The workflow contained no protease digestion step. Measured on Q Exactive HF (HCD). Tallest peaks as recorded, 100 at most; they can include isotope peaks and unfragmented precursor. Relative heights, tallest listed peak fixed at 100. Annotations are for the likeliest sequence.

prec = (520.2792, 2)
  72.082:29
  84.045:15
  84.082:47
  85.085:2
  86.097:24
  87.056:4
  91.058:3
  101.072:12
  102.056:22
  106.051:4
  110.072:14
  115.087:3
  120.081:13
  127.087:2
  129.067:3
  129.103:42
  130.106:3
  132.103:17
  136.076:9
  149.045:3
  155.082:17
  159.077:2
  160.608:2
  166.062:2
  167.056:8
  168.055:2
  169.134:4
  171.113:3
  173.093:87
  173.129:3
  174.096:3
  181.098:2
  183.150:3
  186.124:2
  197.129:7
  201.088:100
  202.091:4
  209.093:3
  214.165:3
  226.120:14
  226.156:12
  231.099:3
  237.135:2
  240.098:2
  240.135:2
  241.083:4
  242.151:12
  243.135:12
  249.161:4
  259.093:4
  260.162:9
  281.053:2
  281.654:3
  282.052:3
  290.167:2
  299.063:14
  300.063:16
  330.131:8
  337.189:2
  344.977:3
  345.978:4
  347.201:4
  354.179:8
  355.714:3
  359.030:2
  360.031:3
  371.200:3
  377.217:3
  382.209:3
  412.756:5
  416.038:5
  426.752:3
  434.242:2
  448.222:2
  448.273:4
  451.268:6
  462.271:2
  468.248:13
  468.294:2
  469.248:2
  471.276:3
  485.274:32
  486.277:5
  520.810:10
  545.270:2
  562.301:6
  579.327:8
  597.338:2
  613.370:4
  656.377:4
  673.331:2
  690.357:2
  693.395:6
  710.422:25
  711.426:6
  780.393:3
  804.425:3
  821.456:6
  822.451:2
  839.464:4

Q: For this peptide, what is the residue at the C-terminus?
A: Leucine or isoleucine, L/I.

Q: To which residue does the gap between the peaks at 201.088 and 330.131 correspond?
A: The gap is 129.043, which matches glutamate (E), residue mass 129.043.

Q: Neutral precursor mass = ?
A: Applying (m/z − 1.00728) × 2 yields 1038.544 Da.

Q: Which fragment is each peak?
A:
mz,ion
84.045,immonium E-H2O
84.082,immonium K-NH3
85.085,immonium K-NH3 isotope
86.097,immonium L/I
101.072,immonium Q
102.056,immonium E
132.103,y1
173.093,a2
174.096,a2 isotope
201.088,b2
202.091,b2 isotope
226.120,PQ internal
226.156,PK internal
231.099,EE-CO internal
241.083,EE-H2O internal
242.151,y2-H2O
243.135,y2-NH3
259.093,EE internal
260.162,y2
330.131,b3
347.201,y6-NH3²⁺
354.179,PQQ internal
355.714,y6²⁺
451.268,PKPQ internal
468.248,y4-NH3
469.248,y4-NH3 isotope
485.274,y4
486.277,y4 isotope
579.327,PKPQQ internal
613.370,y5
693.395,y6-NH3
710.422,y6
711.426,y6 isotope
780.393,b7
821.456,y7-H2O
839.464,y7

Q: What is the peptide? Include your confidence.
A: AEEPKPQQL
Match confidence: near certain, 99%